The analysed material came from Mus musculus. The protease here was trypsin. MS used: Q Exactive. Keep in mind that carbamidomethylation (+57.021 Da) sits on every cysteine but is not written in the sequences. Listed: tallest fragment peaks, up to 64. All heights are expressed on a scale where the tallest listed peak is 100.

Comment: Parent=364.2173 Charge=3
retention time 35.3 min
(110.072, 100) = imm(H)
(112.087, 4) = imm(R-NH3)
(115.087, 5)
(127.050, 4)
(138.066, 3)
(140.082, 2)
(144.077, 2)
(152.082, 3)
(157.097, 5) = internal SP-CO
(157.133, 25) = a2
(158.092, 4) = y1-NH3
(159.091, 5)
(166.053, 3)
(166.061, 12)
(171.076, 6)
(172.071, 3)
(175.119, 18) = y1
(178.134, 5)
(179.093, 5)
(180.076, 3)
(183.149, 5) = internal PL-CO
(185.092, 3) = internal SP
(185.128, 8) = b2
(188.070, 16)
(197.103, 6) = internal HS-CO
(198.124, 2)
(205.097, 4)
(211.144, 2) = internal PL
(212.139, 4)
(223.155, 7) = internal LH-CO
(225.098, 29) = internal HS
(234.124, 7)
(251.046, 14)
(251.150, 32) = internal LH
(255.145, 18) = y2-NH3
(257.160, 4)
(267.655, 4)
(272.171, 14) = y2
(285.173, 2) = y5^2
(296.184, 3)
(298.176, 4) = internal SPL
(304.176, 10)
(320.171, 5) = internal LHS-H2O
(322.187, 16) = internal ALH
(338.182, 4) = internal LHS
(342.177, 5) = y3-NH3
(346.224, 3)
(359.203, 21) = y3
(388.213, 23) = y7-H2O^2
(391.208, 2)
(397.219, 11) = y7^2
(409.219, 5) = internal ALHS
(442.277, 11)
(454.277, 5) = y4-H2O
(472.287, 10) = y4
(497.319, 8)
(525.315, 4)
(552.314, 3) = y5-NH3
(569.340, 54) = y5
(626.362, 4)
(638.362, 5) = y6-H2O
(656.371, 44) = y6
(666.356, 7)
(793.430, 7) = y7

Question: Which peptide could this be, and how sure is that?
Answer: LALHSPLSPR
ID confidence: confident
Alternatives: none

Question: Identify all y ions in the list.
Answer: y1, y2, y3, y4, y5, y6 and y7.

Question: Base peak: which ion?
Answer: The peak at m/z 110.072 is imm(H): the immonium ion of histidine.